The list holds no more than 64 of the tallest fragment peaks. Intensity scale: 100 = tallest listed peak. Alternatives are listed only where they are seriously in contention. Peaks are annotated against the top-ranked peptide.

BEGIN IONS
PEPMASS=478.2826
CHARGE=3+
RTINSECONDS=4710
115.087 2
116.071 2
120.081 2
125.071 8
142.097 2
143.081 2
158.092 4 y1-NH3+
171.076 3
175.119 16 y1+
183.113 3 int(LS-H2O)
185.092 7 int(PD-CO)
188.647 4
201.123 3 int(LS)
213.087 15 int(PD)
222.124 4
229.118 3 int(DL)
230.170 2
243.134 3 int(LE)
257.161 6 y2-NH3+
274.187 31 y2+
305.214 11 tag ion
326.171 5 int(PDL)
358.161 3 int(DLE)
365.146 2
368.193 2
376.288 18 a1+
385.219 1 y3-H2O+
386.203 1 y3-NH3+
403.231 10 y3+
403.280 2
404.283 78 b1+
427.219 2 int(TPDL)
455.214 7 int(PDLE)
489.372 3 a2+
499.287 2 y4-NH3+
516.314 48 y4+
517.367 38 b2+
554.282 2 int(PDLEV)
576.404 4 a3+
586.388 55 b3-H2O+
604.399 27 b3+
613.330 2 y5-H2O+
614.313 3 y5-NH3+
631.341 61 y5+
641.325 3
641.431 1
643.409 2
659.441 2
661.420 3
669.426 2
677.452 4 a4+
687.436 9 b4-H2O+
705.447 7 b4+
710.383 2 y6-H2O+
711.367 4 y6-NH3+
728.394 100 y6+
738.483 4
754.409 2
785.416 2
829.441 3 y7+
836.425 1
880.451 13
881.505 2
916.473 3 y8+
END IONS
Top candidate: [TMTpro]-VLSTPDLEVR, 0.99
Modifications: a TMTpro tag on the N-terminus | Calculated mass: 1431.8258 Da | Error: +0.1 ppm | Cleavages seen: 9 of 9 | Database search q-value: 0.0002 | Protein match: Coatomer subunit beta (Copb1, P23514) | Location: 328-337 | Species: Rattus norvegicus

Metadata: The specimen is from Rattus norvegicus. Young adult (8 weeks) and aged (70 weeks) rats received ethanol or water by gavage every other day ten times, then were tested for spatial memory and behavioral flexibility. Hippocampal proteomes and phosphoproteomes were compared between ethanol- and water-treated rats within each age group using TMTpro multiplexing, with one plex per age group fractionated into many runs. The sample: material: hippocampus; time: young adult (8 weeks old at start); tmt mix: ethanol gavage and water gavage rats; fraction: 1. Cleaved with trypsin. Spectra were acquired on Q Exactive HF.